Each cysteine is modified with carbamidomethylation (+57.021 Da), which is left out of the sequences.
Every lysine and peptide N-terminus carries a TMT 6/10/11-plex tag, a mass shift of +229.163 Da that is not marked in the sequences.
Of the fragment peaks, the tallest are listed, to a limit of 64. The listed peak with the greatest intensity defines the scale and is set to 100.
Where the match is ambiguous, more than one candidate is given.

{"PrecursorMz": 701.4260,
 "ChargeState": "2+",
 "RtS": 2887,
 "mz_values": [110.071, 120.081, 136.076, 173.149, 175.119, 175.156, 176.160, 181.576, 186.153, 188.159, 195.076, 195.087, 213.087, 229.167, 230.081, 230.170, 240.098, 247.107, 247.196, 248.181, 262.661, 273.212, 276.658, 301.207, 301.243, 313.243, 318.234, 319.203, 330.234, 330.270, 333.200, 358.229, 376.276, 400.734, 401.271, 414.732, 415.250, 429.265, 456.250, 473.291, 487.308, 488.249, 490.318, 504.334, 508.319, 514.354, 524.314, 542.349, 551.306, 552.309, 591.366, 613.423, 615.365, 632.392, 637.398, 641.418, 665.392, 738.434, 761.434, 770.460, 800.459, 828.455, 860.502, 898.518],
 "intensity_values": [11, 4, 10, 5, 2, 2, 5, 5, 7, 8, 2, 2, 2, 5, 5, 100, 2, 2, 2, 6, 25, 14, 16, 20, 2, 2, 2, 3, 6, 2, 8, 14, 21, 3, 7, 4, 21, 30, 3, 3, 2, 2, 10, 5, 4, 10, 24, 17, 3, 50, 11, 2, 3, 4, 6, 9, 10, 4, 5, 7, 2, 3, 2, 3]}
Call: AQLVEQQK, 0.99
Mods: only the fixed ones
Theoretical neutral mass: 1400.8393 Da
Explained intensity: 44%
Protein: SLIT-ROBO Rho GTPase-activating protein 1 (Srgap1, Q91Z69)
Protein positions: 26-33
Fragment annotation: 230.170 is cleaved tag | 273.212 is a1 | 301.207 is b1 | 376.276 is y1 | 401.271 is a2 | 429.265 is b2 | 487.308 is y2-NH3 | 504.334 is y2 | 514.354 is a3 | 542.349 is b3 | 613.423 is a4 | 615.365 is y3-NH3 | 632.392 is y3 | 641.418 is b4 | 761.434 is y4 | 770.460 is b5 | 860.502 is y5 | 898.518 is b6
Likely interfering peptide: QGHIYM[+15.9949]EM[+15.9949]NFTNK, 3+, precursor 701.68. Ions: 415.250 is b2 | 490.318 is y2 | 552.309 is b3 | 591.366 is y3 | 665.392 is b4 | 738.434 is y4 | 828.455 is b5

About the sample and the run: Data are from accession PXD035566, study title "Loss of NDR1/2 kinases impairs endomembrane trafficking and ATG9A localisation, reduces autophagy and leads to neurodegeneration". The sample is from Mus musculus. Recorded for this sample: strain: C57BL/6J background; material: hippocampus; time: postnatal day 20; extract: total proteome (phospho-enrichment flow-through), high-pH reversed-phase fraction; tmt mix: 5 control and 5 Ndr1/2 double knockout hippocampi; fraction: high-pH fraction 4. For digestion, trypsin was used. Mass spectrometer Orbitrap Eclipse, fragmentation HCD.